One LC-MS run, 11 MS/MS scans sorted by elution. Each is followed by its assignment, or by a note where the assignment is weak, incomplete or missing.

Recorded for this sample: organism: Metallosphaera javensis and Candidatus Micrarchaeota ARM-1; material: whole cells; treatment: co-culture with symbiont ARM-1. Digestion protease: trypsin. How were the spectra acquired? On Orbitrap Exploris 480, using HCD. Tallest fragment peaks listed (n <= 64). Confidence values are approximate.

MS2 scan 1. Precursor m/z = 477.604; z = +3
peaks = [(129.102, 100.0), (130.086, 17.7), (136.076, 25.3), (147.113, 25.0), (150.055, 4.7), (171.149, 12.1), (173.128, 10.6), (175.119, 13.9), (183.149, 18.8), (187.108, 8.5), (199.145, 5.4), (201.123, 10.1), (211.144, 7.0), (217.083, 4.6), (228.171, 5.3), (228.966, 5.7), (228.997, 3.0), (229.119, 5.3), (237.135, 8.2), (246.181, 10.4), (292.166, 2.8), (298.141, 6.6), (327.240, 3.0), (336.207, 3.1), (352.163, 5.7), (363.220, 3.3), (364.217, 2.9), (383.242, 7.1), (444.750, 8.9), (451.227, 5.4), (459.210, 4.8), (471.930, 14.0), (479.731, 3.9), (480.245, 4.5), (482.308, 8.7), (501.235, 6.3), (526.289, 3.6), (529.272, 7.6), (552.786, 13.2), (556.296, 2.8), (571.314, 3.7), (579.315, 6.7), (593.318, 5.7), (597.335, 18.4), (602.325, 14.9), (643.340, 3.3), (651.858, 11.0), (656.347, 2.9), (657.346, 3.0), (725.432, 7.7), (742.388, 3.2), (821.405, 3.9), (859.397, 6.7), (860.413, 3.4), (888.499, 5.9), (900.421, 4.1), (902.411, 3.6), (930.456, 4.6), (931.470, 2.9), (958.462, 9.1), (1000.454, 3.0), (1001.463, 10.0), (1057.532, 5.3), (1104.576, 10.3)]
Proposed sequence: KVVSEYKDVHVK
P(correct): 75%
Measured neutral mass: 1429.790 Da
Fragment annotation:
- 129.102: y1-18
- 130.086: y1-17
- 136.076: imm. Y
- 147.113: y1
- 171.149: int VV-28
- 187.108: int VS
- 199.145: int VV
- 211.144: b2-17
- 217.083: int SE
- 228.171: b2
- 237.135: int VH
- 246.181: y2
- 292.166: int YK
- 327.240: b3
- 352.163: int DVH
- 363.220: y6(2+)
- 383.242: y3
- 444.750: y7(2+)
- 471.930: p-17(3+)
- 482.308: y4
- 526.289: b5-17
- 552.786: y9(2+)
- 579.315: y5-18
- 593.318: b10(2+)
- 597.335: y5
- 602.325: y10(2+)
- 643.340: y11-17(2+)
- 651.858: y11(2+)
- 725.432: y6
- 888.499: y7
- 1104.576: y9

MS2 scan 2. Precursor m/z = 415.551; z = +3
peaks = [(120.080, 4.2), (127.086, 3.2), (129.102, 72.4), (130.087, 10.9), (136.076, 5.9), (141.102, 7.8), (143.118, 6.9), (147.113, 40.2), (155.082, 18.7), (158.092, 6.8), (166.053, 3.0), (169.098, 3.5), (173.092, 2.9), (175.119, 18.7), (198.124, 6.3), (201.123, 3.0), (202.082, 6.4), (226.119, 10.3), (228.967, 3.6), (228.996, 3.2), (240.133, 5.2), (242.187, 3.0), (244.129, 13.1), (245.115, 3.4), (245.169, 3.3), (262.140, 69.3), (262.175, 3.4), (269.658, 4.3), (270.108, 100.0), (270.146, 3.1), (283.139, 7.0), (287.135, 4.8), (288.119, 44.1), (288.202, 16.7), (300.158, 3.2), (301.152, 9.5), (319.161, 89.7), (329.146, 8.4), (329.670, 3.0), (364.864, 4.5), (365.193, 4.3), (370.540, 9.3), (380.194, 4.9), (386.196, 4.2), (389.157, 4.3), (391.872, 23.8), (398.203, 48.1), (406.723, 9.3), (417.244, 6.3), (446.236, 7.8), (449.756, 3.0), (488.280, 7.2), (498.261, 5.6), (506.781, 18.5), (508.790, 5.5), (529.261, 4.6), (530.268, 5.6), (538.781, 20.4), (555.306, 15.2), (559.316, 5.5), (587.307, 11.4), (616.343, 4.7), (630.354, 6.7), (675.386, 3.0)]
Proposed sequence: APNK[Methyl]GM[Oxidation]QAEIR
P(correct): 40%
Measured neutral mass: 1243.631 Da
Fragment annotation:
- 141.102: a2
- 158.092: y1-17
- 169.098: b2
- 175.119: y1
- 283.139: b3
- 288.202: y2
- 300.158: y5-17(2+)
- 391.872: y10(3+)
- 417.244: y3
- 488.280: y4
- 506.781: y9-64(2+)
- 530.268: y9-17(2+)
- 538.781: y9(2+)
- 555.306: y10-64(2+)
- 587.307: y10(2+)
- 616.343: y5

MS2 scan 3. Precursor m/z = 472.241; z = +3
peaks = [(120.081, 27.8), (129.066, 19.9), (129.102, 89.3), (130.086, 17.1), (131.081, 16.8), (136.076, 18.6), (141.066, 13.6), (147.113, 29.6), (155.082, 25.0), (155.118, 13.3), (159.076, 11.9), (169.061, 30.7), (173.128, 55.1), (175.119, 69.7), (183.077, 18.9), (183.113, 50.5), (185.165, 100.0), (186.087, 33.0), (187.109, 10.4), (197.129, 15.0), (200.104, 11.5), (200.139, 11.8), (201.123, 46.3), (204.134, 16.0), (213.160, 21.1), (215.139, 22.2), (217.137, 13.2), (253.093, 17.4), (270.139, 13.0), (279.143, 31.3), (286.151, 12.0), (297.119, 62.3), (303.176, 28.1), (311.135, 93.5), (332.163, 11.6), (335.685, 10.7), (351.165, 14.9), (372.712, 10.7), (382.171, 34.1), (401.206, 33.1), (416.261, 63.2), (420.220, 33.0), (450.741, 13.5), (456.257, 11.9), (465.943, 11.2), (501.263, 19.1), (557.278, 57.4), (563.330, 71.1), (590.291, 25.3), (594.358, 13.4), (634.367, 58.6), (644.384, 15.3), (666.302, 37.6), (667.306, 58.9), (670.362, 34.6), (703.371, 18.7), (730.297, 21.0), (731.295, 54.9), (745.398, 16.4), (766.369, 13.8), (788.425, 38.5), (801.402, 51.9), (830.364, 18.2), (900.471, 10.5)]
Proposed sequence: unknown
Measured neutral mass: 1413.701 Da

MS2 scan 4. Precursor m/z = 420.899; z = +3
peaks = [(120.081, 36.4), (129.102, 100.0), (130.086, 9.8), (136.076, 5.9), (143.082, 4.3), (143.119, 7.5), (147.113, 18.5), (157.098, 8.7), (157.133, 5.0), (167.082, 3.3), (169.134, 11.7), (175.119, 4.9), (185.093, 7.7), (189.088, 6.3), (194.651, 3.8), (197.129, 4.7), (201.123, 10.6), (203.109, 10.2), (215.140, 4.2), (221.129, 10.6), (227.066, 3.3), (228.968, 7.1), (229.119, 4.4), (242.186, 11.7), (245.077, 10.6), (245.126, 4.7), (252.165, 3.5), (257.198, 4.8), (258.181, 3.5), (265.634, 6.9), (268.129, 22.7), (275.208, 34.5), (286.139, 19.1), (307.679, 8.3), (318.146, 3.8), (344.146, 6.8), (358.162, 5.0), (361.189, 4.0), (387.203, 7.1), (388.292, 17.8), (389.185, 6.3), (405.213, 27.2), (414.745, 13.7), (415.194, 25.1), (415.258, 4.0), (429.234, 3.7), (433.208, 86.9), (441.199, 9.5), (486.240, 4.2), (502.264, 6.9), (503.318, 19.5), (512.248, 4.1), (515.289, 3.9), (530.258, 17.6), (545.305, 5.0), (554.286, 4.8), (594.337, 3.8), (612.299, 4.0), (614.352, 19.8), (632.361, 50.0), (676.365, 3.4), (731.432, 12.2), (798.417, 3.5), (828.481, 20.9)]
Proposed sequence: PSTFPVEDIKK
P(correct): 99%
Measured neutral mass: 1259.675 Da
Fragment annotation:
- 120.081: imm. F
- 129.102: y1-18
- 130.086: y1-17
- 147.113: y1
- 157.098: a2
- 167.082: b2-18
- 169.134: int PV-28
- 185.093: b2
- 189.088: int ST
- 194.651: y3(2+)
- 197.129: int PV
- 201.123: int VE-28
- 227.066: int ED-18
- 229.119: int VE
- 242.186: int IK
- 245.077: int ED
- 245.126: int FP
- 252.165: y4(2+)
- 257.198: y2-18
- 258.181: y2-17
- 268.129: b3-18
- 275.208: y2
- 286.139: b3
- 307.679: y5-18(2+)
- 344.146: int VED
- 358.162: int EDI
- 388.292: y3
- 405.213: a4
- 414.745: y7(2+)
- 415.194: b4-18
- 433.208: b4
- 441.199: int PVED
- 502.264: a5
- 503.318: y4
- 512.248: b5-18
- 530.258: b5
- 554.286: int PVEDI
- 614.352: y5-18
- 632.361: y5
- 731.432: y6
- 828.481: y7

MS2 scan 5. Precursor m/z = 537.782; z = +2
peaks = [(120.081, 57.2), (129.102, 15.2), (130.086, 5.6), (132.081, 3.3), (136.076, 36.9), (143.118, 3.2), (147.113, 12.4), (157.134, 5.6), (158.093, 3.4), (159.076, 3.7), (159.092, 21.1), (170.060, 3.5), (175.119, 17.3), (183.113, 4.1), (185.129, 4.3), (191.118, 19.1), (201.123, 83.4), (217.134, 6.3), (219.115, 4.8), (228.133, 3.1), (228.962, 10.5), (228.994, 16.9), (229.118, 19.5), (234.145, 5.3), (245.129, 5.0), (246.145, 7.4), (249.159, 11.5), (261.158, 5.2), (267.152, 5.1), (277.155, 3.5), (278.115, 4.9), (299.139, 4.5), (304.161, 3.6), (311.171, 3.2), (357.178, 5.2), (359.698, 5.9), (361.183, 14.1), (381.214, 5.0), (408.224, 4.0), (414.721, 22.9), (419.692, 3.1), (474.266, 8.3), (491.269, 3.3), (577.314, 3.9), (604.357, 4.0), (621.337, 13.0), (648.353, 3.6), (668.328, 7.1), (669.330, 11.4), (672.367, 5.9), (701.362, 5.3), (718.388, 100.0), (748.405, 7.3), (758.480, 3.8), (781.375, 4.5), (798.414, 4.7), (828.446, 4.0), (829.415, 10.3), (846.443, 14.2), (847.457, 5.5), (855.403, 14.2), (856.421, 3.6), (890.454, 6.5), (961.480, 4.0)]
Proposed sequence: none found
Measured neutral mass: 1073.549 Da

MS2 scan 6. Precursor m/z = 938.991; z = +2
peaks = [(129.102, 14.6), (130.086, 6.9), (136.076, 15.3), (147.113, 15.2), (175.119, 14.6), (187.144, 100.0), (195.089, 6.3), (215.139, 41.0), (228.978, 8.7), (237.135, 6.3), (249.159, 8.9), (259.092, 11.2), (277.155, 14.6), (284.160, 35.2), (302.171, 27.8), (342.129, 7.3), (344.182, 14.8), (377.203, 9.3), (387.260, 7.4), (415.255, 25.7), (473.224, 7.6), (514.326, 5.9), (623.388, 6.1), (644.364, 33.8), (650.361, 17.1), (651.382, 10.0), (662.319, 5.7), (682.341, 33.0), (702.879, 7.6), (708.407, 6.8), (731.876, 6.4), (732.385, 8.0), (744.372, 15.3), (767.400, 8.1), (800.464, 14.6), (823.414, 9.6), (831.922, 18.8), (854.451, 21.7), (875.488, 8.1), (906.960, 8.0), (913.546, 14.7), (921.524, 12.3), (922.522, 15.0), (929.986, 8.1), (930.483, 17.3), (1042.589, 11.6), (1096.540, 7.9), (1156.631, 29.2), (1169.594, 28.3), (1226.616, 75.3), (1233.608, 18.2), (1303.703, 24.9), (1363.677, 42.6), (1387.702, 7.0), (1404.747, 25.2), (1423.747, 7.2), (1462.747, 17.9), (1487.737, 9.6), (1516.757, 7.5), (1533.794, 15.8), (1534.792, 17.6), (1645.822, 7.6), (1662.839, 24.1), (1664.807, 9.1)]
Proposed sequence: STLIVHGPNTSAFTLYR
P(correct): 80%
Measured neutral mass: 1875.967 Da
Fragment annotation:
- 136.076: imm. Y
- 175.119: y1
- 284.160: b3-18
- 302.171: b3
- 387.260: a4
- 415.255: b4
- 514.326: b5
- 623.388: a6
- 651.382: b6
- 682.341: y12(2+)
- 708.407: b7
- 731.876: y13(2+)
- 929.986: p-18(2+)
- 930.483: p-17(2+)
- 1169.594: y10
- 1226.616: y11
- 1363.677: y12
- 1462.747: y13

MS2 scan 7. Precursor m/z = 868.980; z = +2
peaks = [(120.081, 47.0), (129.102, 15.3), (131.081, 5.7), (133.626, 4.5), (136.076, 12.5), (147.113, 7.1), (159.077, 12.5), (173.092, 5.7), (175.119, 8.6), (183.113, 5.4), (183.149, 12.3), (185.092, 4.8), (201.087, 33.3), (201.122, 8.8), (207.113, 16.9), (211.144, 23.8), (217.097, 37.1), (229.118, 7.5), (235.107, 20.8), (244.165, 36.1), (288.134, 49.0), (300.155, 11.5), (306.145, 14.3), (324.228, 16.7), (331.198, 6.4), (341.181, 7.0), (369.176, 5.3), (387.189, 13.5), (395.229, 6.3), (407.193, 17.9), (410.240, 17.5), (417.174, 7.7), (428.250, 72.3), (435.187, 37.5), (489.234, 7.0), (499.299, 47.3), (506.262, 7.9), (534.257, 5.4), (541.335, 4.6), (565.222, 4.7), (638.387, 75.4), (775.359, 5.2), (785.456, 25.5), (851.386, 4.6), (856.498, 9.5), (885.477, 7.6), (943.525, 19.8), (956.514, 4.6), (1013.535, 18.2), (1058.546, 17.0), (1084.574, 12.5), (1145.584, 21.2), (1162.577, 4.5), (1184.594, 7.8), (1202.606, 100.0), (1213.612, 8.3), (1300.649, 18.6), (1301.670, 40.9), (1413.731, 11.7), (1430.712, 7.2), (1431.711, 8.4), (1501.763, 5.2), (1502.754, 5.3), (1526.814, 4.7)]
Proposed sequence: LPLLSEAGATVADPQVR
P(correct): 99%
Measured neutral mass: 1735.945 Da
Fragment annotation:
- 175.119: y1
- 183.149: a2
- 211.144: b2
- 324.228: b3
- 499.299: y4
- 885.477: y8
- 956.514: y9
- 1013.535: y10
- 1084.574: y11
- 1213.612: y12
- 1300.649: y13
- 1413.731: y14
- 1526.814: y15

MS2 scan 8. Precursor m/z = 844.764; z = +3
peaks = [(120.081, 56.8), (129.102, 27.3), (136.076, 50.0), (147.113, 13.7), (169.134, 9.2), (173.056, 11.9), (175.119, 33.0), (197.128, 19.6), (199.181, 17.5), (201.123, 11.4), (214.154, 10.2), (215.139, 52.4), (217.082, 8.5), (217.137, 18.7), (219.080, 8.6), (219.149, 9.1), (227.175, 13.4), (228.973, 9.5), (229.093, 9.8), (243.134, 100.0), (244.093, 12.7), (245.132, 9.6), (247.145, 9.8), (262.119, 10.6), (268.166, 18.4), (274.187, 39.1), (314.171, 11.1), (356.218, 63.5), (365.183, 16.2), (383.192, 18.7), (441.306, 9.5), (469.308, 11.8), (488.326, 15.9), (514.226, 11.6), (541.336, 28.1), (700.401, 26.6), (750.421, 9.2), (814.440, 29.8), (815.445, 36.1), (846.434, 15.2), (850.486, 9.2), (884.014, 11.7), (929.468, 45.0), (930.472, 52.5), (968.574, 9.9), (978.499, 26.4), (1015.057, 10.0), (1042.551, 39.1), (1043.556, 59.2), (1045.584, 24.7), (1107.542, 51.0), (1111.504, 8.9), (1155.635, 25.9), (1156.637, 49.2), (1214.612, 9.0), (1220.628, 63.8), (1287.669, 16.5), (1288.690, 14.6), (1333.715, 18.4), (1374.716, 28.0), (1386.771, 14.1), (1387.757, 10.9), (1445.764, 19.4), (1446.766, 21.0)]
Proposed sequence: no confident match
Measured neutral mass: 2531.270 Da

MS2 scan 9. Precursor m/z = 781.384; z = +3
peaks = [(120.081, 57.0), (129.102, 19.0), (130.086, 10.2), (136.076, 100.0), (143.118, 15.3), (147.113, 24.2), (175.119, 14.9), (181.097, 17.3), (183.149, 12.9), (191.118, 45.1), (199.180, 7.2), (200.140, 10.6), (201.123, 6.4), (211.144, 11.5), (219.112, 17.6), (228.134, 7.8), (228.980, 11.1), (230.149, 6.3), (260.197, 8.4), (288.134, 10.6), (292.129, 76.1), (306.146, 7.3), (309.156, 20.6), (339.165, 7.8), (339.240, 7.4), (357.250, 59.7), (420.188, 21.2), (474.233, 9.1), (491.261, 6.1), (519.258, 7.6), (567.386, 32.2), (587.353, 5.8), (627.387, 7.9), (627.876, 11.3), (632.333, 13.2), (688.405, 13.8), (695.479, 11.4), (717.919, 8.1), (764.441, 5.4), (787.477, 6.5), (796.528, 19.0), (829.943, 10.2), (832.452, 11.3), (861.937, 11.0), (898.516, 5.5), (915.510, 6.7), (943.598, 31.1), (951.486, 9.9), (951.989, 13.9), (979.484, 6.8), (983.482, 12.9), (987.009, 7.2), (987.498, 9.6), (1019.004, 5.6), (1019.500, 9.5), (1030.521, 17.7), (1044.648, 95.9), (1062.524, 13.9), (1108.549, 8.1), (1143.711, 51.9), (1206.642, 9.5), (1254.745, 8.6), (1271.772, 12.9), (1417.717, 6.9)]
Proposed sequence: no reliable match
Measured neutral mass: 2341.130 Da

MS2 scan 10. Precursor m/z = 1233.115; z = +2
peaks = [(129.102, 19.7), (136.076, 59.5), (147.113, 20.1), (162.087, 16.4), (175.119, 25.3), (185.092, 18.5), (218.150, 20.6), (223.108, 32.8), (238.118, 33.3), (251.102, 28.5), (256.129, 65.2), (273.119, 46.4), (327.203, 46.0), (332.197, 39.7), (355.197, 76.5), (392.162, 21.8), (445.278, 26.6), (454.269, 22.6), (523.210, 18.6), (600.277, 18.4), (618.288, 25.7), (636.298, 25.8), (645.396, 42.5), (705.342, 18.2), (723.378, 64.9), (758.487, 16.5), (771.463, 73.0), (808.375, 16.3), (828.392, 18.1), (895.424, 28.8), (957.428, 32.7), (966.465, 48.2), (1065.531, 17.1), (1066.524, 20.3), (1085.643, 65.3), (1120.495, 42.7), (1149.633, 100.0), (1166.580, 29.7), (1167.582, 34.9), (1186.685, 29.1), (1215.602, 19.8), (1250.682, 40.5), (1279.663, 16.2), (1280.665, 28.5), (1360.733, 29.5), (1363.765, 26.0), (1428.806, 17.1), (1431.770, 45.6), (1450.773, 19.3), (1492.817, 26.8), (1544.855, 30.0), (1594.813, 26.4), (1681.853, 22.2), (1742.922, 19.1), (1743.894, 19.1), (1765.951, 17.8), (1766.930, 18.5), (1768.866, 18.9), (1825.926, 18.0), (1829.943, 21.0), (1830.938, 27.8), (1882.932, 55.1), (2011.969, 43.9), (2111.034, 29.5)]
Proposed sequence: unidentified
Measured neutral mass: 2464.215 Da

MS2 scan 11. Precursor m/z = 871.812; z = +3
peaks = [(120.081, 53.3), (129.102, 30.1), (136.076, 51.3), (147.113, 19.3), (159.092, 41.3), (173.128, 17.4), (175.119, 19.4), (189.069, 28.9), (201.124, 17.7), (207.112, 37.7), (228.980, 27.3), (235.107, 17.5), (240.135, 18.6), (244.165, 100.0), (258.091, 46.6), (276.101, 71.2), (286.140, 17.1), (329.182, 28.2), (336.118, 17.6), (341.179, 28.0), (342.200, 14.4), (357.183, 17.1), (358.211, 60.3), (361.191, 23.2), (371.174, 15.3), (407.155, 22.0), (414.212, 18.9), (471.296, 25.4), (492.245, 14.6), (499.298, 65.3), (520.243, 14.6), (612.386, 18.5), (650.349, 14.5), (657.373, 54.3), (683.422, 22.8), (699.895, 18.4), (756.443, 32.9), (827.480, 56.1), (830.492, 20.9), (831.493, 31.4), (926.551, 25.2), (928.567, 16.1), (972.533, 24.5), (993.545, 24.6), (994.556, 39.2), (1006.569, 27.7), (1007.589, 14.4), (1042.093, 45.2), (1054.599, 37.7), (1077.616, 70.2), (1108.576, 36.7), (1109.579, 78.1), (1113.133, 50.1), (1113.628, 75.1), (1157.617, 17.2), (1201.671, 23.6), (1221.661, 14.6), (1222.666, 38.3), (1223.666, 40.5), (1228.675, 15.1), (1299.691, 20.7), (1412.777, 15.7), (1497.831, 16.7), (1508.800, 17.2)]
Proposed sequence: none found
Measured neutral mass: 2612.414 Da